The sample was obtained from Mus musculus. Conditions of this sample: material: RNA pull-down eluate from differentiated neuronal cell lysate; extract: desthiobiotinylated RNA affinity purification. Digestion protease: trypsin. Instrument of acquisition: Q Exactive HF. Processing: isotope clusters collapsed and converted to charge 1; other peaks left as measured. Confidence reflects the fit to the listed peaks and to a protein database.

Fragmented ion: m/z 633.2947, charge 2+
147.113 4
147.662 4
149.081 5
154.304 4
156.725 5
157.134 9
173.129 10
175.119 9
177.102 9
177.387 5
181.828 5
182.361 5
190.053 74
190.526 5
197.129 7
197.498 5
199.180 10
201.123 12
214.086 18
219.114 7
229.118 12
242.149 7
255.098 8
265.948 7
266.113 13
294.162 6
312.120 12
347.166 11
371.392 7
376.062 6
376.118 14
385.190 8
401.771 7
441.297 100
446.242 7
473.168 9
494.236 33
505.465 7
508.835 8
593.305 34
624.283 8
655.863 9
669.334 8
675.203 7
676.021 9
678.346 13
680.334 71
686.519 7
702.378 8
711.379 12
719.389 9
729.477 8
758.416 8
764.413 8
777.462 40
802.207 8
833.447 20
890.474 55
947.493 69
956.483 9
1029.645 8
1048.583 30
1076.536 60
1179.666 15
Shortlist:
1. (+42.01)-M(+15.99)EGPLSVFGDR (99%)
Molecular formula: C54H84N14O19S | Calculated monoisotopic mass: 1264.5758 Da | Bond coverage: 9 of 10 | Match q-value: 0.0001 | Taxon: Mus musculus | Neutral mass: 1264.575 Da
Identified fragments: {"173.13": "internal LS-CO", "175.12": "y1", "190.05": "b1", "201.12": "internal LS", "255.10": "b2-CH4SO", "312.12": "b3-CH4SO", "347.17": "y3", "376.12": "b3", "473.17": "b4", "494.24": "y4", "593.31": "y5", "624.28": "p-H2O++", "680.33": "y6", "890.47": "y8", "947.49": "y9", "1076.54": "y10"}